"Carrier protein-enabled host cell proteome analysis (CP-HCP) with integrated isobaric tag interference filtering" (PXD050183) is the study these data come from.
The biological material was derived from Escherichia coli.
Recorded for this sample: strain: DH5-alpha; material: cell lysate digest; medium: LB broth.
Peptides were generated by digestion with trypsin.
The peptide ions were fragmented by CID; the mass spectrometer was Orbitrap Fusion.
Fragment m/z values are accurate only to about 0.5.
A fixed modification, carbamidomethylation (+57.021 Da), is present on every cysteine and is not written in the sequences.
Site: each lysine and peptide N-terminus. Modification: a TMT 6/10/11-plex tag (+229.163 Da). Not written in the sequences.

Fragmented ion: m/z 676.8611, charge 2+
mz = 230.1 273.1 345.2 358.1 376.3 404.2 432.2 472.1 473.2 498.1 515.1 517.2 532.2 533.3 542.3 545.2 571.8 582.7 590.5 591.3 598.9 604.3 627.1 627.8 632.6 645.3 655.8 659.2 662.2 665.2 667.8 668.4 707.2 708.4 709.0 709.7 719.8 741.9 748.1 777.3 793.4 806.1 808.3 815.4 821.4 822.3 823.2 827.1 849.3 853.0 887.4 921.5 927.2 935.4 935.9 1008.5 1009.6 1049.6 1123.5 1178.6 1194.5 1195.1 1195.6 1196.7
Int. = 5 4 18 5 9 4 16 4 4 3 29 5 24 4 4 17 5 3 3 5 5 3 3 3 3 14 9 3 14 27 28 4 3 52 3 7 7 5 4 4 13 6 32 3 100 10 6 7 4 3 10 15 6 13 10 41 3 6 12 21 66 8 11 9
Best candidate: DSIYIPMER
Est. probability: 99%
Close rivals: none
Formula: C57[13C]4H98N13[15N]O18S
Calculated monoisotopic mass: 1351.7009 Da
Precursor mass error: +5.0 ppm
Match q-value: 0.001
Source protein: GTPase Der (der, P0A6P6)
Residues the ladder does not order: P6-M7
Fragment annotation: {"b1": 345.2, "a2": 404.2, "b2": 432.2, "y4-NH3": 515.1, "y4": 532.2, "y4 13C": 533.3, "b3": 545.2, "y5": 645.3, "p-H2O++": 667.8, "b4": 708.4, "a5": 793.4, "y6": 808.3, "b5": 821.4, "b5 13C": 822.3, "y7": 921.5, "y8": 1008.5, "y8 13C": 1009.6, "b7": 1049.6, "b8": 1178.6}